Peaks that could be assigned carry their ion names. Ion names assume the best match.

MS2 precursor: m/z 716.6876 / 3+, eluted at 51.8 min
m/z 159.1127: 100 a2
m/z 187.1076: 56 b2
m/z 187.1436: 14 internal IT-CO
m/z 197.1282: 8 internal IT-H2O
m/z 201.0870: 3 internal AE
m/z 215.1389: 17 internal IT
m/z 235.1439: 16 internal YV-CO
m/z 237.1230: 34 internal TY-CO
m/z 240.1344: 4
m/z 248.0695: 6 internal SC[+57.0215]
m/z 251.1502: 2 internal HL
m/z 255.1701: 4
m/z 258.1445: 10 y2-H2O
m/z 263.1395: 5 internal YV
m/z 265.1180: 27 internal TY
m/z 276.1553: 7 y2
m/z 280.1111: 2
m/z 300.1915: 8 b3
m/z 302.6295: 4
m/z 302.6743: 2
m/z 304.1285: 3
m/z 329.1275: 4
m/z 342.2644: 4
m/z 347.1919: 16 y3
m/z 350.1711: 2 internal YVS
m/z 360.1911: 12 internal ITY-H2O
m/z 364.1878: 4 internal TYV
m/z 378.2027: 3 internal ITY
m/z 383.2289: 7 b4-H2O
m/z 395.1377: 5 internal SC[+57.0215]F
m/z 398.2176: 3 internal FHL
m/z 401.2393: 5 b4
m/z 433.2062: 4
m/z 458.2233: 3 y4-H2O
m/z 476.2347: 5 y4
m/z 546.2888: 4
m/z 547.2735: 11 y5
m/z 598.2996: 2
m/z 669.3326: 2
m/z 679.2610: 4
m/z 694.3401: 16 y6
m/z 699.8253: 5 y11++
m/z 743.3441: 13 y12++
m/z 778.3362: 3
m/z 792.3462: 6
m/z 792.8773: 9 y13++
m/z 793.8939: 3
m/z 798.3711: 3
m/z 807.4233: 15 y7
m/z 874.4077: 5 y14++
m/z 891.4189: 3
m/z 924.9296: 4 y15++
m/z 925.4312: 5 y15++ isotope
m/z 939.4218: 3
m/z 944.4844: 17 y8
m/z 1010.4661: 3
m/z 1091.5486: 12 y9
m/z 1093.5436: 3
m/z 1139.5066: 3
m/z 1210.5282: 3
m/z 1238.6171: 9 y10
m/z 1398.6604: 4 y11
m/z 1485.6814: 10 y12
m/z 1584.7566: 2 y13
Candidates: {"SVITYVSC[+57.0215]FFHLFAEAEK": "very strong, 99%"}
Mods: carbamidomethylation on C8 | Monoisotopic mass: 2147.0398 Da | Mass error: +0.6 ppm | Explained intensity: 87% | Cleavages seen: 15 of 17 | Taxon: Echinococcus multilocularis

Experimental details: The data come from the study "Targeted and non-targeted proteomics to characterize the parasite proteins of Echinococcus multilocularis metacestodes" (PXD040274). Material from Echinococcus multilocularis was analysed. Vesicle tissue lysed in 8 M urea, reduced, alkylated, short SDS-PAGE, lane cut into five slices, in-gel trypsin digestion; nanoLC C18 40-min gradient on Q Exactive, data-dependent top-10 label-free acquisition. Conditions of this sample: material: metacestode vesicle tissue; method: nanoLC C18, Q Exactive, data-dependent label-free. Digest: trypsin. Fragmentation | HCD.